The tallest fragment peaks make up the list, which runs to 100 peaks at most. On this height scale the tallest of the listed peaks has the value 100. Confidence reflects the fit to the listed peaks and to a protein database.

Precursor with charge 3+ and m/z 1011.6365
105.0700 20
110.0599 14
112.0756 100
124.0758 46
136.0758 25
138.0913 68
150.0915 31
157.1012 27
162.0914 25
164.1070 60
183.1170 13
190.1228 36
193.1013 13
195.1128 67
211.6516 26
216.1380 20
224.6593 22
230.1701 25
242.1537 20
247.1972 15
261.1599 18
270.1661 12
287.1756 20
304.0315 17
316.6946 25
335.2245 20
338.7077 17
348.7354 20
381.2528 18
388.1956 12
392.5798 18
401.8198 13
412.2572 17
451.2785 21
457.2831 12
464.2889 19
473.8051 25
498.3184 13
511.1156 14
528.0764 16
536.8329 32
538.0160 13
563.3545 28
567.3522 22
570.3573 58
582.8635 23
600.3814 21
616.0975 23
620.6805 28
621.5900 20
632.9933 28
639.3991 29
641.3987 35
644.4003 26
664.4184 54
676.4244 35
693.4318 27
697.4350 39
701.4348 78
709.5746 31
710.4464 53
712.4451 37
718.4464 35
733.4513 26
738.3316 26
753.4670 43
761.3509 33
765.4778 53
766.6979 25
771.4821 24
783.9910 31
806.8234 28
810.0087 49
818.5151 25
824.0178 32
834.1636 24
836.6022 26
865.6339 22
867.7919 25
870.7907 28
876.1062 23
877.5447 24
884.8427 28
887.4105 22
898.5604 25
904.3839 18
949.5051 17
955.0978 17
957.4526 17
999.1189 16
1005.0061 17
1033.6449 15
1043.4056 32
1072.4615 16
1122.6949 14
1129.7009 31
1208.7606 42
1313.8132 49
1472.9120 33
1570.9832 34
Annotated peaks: 136.0758 [Y immonium]; 230.1701 [whole tag]; 600.3814 [b4]; 676.4244 [b11^2]; 898.5604 [y9^2]; 955.0978 [b14^2]; 1208.7606 [y15-NH3^2]
Leading candidate: (tmt)-SGLIVTARPLNTVK(tmt)K(tmt)EVYK(tmt)
Est. probability: 60%
Measured neutral mass: 3031.888 Da

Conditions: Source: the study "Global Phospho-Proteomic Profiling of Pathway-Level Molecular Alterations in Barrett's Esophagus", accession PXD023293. The sample was sourced from Homo sapiens. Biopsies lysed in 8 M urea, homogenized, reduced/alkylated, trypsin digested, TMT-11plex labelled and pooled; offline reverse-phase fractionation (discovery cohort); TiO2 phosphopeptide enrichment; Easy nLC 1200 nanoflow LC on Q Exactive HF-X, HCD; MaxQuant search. Sample details: material: esophageal biopsy; multiplexed: Barrett's esophagus, paired adjacent normal and non-Barrett's control biopsies. Digestion enzyme: trypsin. MS used: Q Exactive HF-X. These are deconvoluted peaks, so an ion of higher charge, the precursor included, can appear at its 1+ m/z.